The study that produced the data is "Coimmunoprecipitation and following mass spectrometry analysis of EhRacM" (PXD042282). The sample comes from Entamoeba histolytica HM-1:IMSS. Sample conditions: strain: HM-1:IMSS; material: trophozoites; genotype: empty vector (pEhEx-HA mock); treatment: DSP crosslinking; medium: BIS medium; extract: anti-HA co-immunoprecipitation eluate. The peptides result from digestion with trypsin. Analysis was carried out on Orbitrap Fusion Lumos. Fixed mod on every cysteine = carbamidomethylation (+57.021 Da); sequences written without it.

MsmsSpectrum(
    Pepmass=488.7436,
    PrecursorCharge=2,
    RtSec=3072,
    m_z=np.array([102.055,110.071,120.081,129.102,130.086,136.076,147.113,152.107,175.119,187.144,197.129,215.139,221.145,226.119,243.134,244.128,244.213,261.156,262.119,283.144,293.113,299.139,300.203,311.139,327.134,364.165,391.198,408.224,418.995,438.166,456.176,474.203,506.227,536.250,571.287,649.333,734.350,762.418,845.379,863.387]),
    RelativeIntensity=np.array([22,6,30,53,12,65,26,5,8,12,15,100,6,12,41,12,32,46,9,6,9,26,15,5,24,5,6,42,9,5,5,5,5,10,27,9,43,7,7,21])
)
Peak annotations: 215.139 is a2 | 136.076 is immonium Y | 129.102 is y1-H2O | 261.156 is y2 | 734.350 is y5 | 408.224 is y3 | 243.134 is b2 | 120.081 is immonium F | 571.287 is y4 | 299.139 is int YY-CO | 147.113 is y1 | 327.134 is int YY | 102.055 is immonium E | 863.387 is y6 | 130.086 is y1-NH3 | 244.128 is y2-NH3 | 293.113 is int EY | 262.119 is int FN | 845.379 is y6-H2O | 391.198 is y3-NH3 | 283.144 is int YF-CO | 456.176 is int EYY | 311.139 is int YF | 474.203 is int YYF | 438.166 is int EYY-H2O
Matches:
- LEYYFNK | 99%
Calculated monoisotopic mass: 975.4702 Da | Error: +2.5 ppm | Backbone bonds with an ion: 6 of 6 | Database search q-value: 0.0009 | Species: Entamoeba histolytica